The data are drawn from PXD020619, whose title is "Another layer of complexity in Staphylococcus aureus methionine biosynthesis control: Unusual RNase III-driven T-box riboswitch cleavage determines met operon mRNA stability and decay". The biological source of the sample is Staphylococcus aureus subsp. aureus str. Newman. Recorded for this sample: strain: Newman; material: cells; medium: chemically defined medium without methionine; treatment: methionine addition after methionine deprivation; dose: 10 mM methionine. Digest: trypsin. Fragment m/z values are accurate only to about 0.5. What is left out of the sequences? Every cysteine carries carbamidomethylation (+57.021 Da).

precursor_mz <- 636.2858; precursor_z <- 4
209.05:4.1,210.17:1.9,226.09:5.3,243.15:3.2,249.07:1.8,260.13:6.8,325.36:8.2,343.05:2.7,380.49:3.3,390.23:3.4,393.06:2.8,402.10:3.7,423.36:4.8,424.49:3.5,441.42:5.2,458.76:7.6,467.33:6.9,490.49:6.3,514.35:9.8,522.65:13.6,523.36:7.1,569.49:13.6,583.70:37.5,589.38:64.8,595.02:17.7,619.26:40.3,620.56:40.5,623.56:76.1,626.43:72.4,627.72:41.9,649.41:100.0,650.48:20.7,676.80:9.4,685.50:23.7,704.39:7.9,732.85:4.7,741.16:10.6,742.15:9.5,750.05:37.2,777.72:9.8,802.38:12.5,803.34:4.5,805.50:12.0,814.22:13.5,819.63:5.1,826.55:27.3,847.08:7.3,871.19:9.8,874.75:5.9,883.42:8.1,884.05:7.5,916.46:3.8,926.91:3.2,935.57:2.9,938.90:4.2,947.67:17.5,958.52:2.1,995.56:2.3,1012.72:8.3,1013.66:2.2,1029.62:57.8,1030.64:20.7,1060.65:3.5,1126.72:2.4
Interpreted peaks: 260.13 y2 +LK, 423.36 y3 +Y, 649.41 y5 +PE, 325.36 y5++, 777.72 y6 +Q, 685.50 y11++, 750.05 y12++ +E, 814.22 y13++ +Q, 871.19 y14++ +N, 935.57 y15++ +E, 802.38 b7, 916.46 b8 +N, 458.76 b8++, 522.65 b9++ +Q, 826.55 b14++, 883.42 b15++ +N, 589.38 b15+++, 947.67 b16++ +Q, 1060.65 b18++ +PE, 243.15 y2-NH3, 741.16 y12-H2O++, 650.48 y5 iso1, 803.34 b7 iso1
Putative peptide: GSHEFDENQEVHQNNQPEYLK
Reliability: 99%
Calculated monoisotopic mass: 2541.1157 Da
Share of listed intensity explained: 42%
Species: Staphylococcus aureus
Precursor neutral mass: 2541.114 Da